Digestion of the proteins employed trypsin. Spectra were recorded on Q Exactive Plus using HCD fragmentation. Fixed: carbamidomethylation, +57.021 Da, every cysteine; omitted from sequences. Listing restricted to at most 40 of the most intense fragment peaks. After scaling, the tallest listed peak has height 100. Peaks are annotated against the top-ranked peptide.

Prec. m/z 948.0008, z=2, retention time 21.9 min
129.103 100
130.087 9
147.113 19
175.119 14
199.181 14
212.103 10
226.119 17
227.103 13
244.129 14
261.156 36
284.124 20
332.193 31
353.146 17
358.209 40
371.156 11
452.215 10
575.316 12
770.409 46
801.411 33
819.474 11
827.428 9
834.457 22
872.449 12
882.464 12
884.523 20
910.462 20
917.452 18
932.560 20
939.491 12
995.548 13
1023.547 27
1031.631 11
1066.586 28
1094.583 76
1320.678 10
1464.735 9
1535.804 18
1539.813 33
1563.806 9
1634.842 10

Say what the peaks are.
y1 +K = 147.113 | y2 +N = 261.156 | y3 +A = 332.193 | y6 +GSV = 575.316 | y8 +PE = 801.411 | y9 +A = 872.449 | b7 = 910.462 | b8 +L = 1023.547 | b9 +A = 1094.583 | b11 +PE = 1320.678 | b13 +GS = 1464.735 | b14 +V = 1563.806 | b15 +A = 1634.842 | y1-H2O = 129.103 | y1-NH3 = 130.087 | y2-NH3 = 244.129 | y11-H2O = 1066.586 | a7 = 882.464 | a8 = 995.548 | a14 = 1535.804 | precursor-NH3²⁺ = 939.491 | int. PE = 227.103 | int. PEG = 284.124 | int. PEGS = 371.156

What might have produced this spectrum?
RFMQTFVLAPEGSVANK
P(correct): 99%

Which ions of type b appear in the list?
b7, b8, b9, b11, b13, b14 and b15.

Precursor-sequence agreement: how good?
The calculated m/z comes out at 947.9958, for an error of +5.2 ppm.

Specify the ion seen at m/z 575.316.
The m/z 575.316 peak is y6, meaning the last 6 residues (GSVANK), charge 1+.